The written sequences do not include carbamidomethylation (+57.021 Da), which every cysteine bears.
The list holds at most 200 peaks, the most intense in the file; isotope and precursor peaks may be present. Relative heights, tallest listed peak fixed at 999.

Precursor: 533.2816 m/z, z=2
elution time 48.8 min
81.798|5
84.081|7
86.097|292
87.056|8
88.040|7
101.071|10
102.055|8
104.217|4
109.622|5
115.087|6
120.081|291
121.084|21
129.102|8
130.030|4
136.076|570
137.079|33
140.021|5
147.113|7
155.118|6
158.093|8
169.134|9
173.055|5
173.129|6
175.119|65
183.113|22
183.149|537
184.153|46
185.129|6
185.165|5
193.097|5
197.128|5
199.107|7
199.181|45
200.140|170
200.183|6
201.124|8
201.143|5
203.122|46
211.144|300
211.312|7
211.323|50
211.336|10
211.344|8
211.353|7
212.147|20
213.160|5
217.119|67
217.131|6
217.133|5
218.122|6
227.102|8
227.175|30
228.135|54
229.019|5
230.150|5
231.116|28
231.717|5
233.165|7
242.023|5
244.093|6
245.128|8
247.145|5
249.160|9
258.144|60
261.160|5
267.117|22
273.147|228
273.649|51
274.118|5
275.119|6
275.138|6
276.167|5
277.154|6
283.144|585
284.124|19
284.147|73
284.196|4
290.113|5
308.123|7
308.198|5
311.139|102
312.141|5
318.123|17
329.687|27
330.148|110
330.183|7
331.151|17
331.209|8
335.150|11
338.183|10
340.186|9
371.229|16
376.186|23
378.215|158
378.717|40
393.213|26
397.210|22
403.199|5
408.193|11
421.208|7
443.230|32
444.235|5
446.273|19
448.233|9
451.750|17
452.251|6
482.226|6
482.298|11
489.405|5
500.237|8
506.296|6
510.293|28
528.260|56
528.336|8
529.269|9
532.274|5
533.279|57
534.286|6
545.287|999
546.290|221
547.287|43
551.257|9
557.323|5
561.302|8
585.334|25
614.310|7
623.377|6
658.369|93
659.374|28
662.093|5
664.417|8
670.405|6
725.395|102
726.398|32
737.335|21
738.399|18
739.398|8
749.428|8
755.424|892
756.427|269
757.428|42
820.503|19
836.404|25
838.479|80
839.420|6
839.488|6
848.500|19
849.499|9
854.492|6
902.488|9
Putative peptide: YFPLPICR (prob. 0.99)
Modified residues: only the fixed ones
Formula: C51H76N12O11S
Calculated monoisotopic mass: 1064.5477 Da
Error: +0.9 ppm
Cleavages seen: 7 of 7
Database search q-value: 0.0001
Taxon: Synechocystis sp.
Neutral mass: 1064.549 Da
Explained peaks: 86.097 -> imm L/I | 120.081 -> imm F | 121.084 -> imm F 13C | 136.076 -> imm Y | 137.079 -> imm Y 13C | 158.093 -> y1-NH3 | 175.119 -> y1 | 183.149 -> internal PL-CO | 184.153 -> internal PL-CO 13C | 211.144 -> internal PL | 217.133 -> internal FP-CO | 245.128 -> internal FP | 273.147 -> y4^2 | 273.649 -> y4^2 13C | 283.144 -> a2 | 284.147 -> a2 13C | 308.198 -> internal PLP | 311.139 -> b2 | 312.141 -> b2 13C | 318.123 -> y2-NH3 | 329.687 -> y5^2 | 335.150 -> y2 | 378.215 -> y6^2 | 378.717 -> y6^2 13C | 408.193 -> b3 | 448.233 -> y3 | 451.750 -> y7^2 | 452.251 -> y7^2 13C | 528.260 -> y4-NH3 | 533.279 -> precursor^2 | 545.287 -> y4 | 546.290 -> y4 13C | 658.369 -> y5 | 659.374 -> y5 13C | 738.399 -> y6-NH3 | 739.398 -> y6-NH3 13C | 755.424 -> y6 | 756.427 -> y6 13C | 757.428 -> y6 13C2 | 902.488 -> y7

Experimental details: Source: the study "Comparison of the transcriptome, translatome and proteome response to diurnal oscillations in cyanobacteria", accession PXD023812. The sample was obtained from Synechocystis sp. PCC 6803 substr. GT-I. Experimental condition: strain: PCC 6803 substrain GT-I; material: cells; medium: BG-11; setting: turbidostat photobioreactor, artificial day-night light regime, 7% CO2. Proteolytic enzyme: trypsin. Fragmentation: HCD; instrument: Q Exactive HF.